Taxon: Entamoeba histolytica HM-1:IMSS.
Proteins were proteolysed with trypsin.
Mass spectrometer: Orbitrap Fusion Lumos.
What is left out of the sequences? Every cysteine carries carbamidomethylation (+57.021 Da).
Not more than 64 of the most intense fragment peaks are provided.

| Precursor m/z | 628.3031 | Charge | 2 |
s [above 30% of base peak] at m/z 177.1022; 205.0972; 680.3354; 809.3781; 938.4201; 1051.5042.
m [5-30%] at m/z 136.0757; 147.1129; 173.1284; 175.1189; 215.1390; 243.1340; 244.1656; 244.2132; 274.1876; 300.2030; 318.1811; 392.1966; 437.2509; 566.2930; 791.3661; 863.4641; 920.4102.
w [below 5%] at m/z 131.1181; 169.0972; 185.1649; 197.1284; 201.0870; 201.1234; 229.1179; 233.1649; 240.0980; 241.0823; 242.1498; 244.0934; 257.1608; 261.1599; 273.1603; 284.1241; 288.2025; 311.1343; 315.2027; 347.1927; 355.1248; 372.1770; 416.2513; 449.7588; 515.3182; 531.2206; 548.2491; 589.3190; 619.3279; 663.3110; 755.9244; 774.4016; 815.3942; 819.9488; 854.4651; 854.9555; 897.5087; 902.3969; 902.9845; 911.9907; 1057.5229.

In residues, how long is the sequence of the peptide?
Number of residues: 10.

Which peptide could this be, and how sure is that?
GFLEENEYVR
Match confidence: 99%

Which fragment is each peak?
* 136.0757 = immonium Y
* 175.1189 = y1
* 177.1022 = a2
* 205.0972 = b2
* 215.1390 = int. LE-CO
* 233.1649 = int. FL-CO
* 243.1340 = int. LE
* 244.0934 = int. EN
* 257.1608 = y2-NH3
* 261.1599 = int. FL
* 274.1876 = y2
* 318.1811 = b3
* 372.1770 = int. LEE
* 437.2509 = y3
* 566.2930 = y4
* 663.3110 = y5-NH3
* 680.3354 = y5
* 791.3661 = y6-H2O
* 809.3781 = y6
* 920.4102 = y7-H2O
* 938.4201 = y7
* 1051.5042 = y8
Likely interfering peptide: QQAVKPSTEAVKVEIPADVVTAPK [z=4] - y1 147.1129, y2 244.1656, y3 315.2027, y4 416.2513, y5 515.3182, y9 897.5087